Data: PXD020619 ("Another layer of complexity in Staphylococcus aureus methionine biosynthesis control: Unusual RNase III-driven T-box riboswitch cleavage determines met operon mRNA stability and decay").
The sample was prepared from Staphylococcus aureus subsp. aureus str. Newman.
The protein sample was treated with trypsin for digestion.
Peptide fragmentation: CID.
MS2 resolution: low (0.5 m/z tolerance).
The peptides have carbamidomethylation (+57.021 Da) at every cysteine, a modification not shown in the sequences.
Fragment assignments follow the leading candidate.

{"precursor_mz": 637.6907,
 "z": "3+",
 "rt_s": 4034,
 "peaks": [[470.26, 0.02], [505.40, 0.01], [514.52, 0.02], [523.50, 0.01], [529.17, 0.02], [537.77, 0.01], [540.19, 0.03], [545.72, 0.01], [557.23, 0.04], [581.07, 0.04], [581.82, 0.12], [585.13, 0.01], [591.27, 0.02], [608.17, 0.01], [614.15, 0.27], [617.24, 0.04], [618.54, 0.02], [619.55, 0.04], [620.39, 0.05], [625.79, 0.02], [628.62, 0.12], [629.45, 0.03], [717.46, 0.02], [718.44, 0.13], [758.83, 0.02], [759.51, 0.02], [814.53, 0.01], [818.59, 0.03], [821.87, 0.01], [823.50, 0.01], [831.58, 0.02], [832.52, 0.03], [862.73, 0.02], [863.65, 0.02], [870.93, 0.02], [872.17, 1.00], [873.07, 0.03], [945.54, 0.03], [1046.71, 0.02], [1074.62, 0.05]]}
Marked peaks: none made
Putative peptide: no confident match
Measured neutral mass: 1910.050 Da